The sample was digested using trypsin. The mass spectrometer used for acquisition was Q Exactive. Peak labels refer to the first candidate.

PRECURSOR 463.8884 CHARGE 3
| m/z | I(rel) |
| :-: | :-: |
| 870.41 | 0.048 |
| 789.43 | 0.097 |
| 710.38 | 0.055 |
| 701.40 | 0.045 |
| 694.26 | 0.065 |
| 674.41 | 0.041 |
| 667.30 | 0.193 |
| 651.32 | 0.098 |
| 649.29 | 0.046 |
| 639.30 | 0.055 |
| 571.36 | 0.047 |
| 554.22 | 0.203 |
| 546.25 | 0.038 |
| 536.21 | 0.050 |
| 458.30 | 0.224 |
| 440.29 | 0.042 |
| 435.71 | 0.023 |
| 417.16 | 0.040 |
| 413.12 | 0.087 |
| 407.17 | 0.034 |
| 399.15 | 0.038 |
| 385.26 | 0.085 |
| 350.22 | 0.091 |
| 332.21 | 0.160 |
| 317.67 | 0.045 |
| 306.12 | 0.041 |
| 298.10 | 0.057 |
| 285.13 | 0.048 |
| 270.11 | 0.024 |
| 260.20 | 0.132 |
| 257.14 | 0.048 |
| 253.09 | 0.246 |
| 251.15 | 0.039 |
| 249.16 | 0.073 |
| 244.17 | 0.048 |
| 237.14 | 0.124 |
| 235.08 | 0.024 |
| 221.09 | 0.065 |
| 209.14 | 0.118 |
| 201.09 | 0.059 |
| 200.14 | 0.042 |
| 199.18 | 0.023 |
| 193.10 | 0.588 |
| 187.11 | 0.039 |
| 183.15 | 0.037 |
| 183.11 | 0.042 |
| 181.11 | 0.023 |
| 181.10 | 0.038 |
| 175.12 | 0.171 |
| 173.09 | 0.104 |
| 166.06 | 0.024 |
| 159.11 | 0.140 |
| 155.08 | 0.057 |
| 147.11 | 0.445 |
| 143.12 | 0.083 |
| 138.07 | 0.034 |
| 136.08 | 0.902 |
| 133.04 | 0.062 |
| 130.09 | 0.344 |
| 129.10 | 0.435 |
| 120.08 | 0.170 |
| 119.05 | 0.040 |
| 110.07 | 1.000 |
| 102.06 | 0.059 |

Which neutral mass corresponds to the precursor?
With 1.00728 as the proton mass, (m/z − 1.00728) × 3 = 1388.643 Da.

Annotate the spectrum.
147.11 is y(1)+; 260.20 is y(2)+; 458.30 is y(4)+; 710.38 is y(6)+; 870.41 is y(7)+; 435.71 is y(7)++; 221.09 is b(2)+; 129.10 is y(1)-H2O+; 130.09 is y(1)-NH3+; 440.29 is y(4)-H2O+; 193.10 is a(2)+; 173.09 is EA-CO internal; 201.09 is EA internal; 253.09 is HD internal; 298.10 is C[+57.0215]H internal; 413.12 is C[+57.0215]HD internal; 102.06 is Imm-E; 110.07 is Imm-H; 133.04 is Imm-C(cam); 136.08 is Imm-Y

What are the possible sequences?
GYEAVC[+57.0215]HDPTIK
Estimated confidence: very high

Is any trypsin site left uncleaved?
Count: 0.

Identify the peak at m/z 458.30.
Peak m/z 458.30 -> y(4)+: the last 4 residues (PTIK), charge 1+.

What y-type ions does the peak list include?
y1, y2, y4, y6 and y7.